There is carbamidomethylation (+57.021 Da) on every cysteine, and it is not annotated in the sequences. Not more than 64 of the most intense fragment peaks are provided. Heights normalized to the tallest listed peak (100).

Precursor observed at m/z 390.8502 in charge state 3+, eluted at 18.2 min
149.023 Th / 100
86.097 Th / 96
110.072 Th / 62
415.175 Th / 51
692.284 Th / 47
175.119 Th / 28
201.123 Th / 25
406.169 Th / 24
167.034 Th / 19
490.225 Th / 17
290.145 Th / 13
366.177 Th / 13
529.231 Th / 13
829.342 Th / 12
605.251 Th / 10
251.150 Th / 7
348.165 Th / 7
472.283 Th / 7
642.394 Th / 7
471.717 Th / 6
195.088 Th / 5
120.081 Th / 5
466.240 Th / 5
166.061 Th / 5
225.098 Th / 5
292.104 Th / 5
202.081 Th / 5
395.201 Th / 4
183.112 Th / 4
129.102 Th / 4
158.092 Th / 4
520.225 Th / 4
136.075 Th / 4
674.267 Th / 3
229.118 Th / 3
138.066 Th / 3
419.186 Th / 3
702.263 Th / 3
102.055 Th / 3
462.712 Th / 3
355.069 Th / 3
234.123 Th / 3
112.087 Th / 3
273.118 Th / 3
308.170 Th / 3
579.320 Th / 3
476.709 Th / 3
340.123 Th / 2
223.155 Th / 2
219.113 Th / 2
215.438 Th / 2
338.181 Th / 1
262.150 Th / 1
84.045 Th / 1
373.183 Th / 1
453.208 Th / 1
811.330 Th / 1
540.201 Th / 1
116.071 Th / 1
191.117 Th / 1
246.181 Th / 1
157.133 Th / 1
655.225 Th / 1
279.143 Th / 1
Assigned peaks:
ion	m/z
y1	175.119
y2	290.145
y3	419.186
y4	490.225
y5	605.251
y6	692.284
y7	829.342
y7^2	415.175
y8^2	471.717
y9^2	529.231
b2	229.118
y1-NH3	158.092
y2-NH3	273.118
y6-H2O	674.267
y7-H2O	811.330
y7-H2O^2	406.169
y8-H2O^2	462.712
y9-H2O^2	520.225
a2	201.123
internal IH-CO	223.155
internal HS	225.098
internal IH	251.150
internal IHS	338.181
internal HSD	340.123
internal DIH	366.177
internal DIHS	453.208
immonium E-H2O	84.045
immonium L/I	86.097
immonium E	102.055
immonium H	110.072
immonium R-NH3	112.087
Proposed sequence: IDIHSDAEDR
Confidence: 0.99
Mods: none; Share of listed intensity explained: 68%; Cleavages seen: 9 of 9; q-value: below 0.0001; Species: Frankia alni; Residues whose order the peaks leave open: none

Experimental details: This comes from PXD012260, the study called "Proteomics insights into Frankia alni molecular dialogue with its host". Organism: Frankia alni ACN14a. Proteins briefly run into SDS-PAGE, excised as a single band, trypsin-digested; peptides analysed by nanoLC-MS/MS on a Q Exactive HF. The proteins were cleaved with trypsin.